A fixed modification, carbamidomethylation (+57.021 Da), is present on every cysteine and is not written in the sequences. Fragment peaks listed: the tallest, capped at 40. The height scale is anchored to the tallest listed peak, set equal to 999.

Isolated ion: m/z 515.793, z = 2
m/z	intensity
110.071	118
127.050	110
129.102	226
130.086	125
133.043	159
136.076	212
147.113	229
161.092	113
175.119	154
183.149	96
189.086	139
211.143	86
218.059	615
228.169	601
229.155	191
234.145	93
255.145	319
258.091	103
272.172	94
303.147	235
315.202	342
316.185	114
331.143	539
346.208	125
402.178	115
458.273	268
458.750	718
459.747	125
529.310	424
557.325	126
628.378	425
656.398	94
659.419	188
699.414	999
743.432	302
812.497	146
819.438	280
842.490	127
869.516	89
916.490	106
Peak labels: [(147.113, "y1 +K"), (315.202, "y3 +PA"), (557.325, "y5 +LE"), (656.398, "y6 +V"), (743.432, "y7 +S"), (842.490, "y8 +V"), (189.086, "b2 +TS"), (129.102, "y1-H2O"), (130.086, "y1-NH3"), (161.092, "a2")]
Leading candidate: TSVSVLEPAK
Est. probability: 99%
Calculated monoisotopic mass: 1029.5706 Da
Matched intensity: 19%
Source protein: Tyrosine-protein kinase receptor (ROS1, F6XJD0)
Species: Equus caballus
Observed mass: 1029.571 Da
Likely co-fragmented peptide: CGIAVAPVSR [z=2] - y1 175.119, b2 218.059, b3 331.143, b4 402.178, y4 458.273, y5 529.310, y6 628.378, y7 699.414, y8 812.497, y9 869.516

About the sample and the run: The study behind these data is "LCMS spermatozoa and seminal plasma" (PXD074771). Taxonomy: Equus caballus. Ejaculates separated into seminal plasma and sperm pellet; proteins digested and analysed by Vanquish nanoLC with Orbitrap Exploris 240 in DDA mode; Sequest HT search against horse UniProt proteome, 1% FDR. For digestion, trypsin was used. Fragmentation mode: HCD.